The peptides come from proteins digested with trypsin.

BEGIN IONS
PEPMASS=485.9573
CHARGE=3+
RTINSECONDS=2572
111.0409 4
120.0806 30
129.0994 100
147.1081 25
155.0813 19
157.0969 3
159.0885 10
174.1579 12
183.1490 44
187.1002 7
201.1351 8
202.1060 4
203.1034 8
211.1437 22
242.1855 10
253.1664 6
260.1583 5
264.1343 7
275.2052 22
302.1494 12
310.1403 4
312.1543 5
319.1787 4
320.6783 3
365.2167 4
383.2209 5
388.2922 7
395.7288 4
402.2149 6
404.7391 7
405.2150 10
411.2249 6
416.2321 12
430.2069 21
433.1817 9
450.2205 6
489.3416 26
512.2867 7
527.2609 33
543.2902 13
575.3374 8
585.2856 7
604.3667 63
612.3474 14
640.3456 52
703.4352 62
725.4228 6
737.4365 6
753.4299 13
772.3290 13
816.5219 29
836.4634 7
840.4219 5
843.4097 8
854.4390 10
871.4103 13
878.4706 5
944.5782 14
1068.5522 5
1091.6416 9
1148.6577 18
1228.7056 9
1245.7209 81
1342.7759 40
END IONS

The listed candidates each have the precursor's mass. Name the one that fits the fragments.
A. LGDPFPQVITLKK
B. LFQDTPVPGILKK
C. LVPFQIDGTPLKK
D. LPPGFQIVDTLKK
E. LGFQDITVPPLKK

LPPGFQIVDTLKK, candidate D. Looking at matched b and y ions, we get 6 for A, 4 for B, 4 for C, 16 for D and 4 for E.

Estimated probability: 99%
Labelled peaks: 120.0806: F immonium; 155.0813: PG internal; 183.1490: a2; 211.1437: b2; 242.1855: LK internal; 275.2052: y2; 302.1494: PGF internal; 365.2167: b4; 388.2922: y3; 430.2069: PGFQ internal; 489.3416: y4; 512.2867: b5; 527.2609: PPGFQ internal; 543.2902: PGFQI internal; 604.3667: y5; 612.3474: a6; 640.3456: b6; 703.4352: y6; 753.4299: b7; 816.5219: y7; 944.5782: y8; 1091.6416: y9; 1148.6577: y10; 1228.7056: y11-NH3; 1245.7209: y11; 1342.7759: y12